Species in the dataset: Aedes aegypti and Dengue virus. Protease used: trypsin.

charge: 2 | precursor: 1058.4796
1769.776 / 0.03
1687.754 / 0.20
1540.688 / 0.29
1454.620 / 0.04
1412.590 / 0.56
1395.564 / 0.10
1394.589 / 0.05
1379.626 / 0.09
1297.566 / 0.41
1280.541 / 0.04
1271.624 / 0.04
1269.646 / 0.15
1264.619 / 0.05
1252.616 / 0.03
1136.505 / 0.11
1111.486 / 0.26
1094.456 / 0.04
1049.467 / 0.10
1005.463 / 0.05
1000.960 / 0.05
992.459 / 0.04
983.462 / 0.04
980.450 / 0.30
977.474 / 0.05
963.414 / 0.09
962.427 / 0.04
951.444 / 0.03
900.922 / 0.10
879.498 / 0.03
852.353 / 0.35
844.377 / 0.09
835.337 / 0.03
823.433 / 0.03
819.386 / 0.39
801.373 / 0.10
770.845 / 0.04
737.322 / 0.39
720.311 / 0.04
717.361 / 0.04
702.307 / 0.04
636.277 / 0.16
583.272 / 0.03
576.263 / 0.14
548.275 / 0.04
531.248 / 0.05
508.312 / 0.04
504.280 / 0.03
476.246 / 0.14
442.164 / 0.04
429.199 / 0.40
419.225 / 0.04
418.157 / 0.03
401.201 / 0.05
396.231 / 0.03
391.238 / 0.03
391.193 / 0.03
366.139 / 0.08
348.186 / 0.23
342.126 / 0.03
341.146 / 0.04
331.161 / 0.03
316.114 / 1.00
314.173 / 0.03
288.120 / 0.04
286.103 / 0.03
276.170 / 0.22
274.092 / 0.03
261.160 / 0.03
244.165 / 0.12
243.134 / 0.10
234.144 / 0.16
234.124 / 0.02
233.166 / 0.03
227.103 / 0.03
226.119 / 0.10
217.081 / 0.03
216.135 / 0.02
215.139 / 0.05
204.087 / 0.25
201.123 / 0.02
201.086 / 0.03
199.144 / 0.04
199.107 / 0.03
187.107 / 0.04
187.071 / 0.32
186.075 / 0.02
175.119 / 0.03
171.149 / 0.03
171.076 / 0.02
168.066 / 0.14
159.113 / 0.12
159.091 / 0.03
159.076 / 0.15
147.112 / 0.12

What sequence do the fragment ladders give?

In neutral form, the 2+ precursor at m/z 1058.4796 has a mass of 2114.945 Da.

Reading the y ions from the C-terminus, with water plus a proton (19.018) as the start:
y1 147.112: +128.094 = K
y2 234.144: +87.032 = S
y3 348.186: +114.042 = N
y4 419.225: +71.039 = A
y5 476.246: +57.021 = G
y6 636.277: +160.031 = C(+57.02)
y7 737.322: +101.045 = T
y8 852.353: +115.031 = D
y9 980.450: +128.097 = K
y10 1111.486: +131.036 = M
y11 1297.566: +186.080 = W
y12 1412.590: +115.024 = D
y13 1540.688: +128.098 = K
y14 1687.754: +147.066 = F
Remainder from the last y ion to MH+: 428.20 = unidentified residues

b ladder, starting at 1.007 for a proton, read from the N-terminus:
b(n) 187.071: +186.064 = a gap consistent with W, or A + D, or E + G
b(n) 316.114: +129.043 = E
b(n) 429.199: +113.085 = L/I
b(n) 576.263: +147.064 = F
b(n) 819.386: +243.123 = a gap consistent with D + K, or R + S
b(n) 1005.463: +186.077 = W
b(n) 1136.505: +131.042 = M
b(n) 1379.626: +243.121 = a gap consistent with D + K, or R + S

That gives [186.064 Da]ELFKDWMKDTC(cam)GANSK; these steps do not settle the rest. L stands for leucine or isoleucine, which have the same mass.

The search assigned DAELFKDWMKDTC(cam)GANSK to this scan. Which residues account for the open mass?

The gap of 186.064 is DA, calculated 186.064.
The whole peptide comes to 2114.940 Da, against 2114.945 measured.

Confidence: 99%
Peak assignments: 147.112 = y1, 159.076 = a2, 159.091 = imm. W, 187.071 = b2, 201.086 = int AE, 215.139 = int EL-CO, 216.135 = y2-H2O, 217.081 = int DT, 233.166 = int LF-CO, 234.144 = y2, 243.134 = int EL, 261.160 = int LF, 276.170 = int FK, 288.120 = a3, 314.173 = int AEL, 316.114 = b3, 331.161 = y3-NH3, 348.186 = y3, 401.201 = a4, 419.225 = y4, 429.199 = b4, 476.246 = y5, 504.280 = int LFKD, 576.263 = b5, 636.277 = y6, 737.322 = y7, 770.845 = y13^2+, 801.373 = b7-H2O, 819.386 = b7, 844.377 = y14^2+, 852.353 = y8, 900.922 = y15^2+, 962.427 = y9-H2O, 963.414 = y9-NH3, 977.474 = a8, 980.450 = y9, 992.459 = y17-NH3^2+, 1000.960 = y17^2+, 1005.463 = b8, 1049.467 = precursor-H2O^2+, 1094.456 = y10-NH3, 1111.486 = y10, 1136.505 = b9, 1280.541 = y11-NH3, 1297.566 = y11, 1379.626 = b11, 1394.589 = y12-H2O, 1395.564 = y12-NH3, 1412.590 = y12, 1540.688 = y13, 1687.754 = y14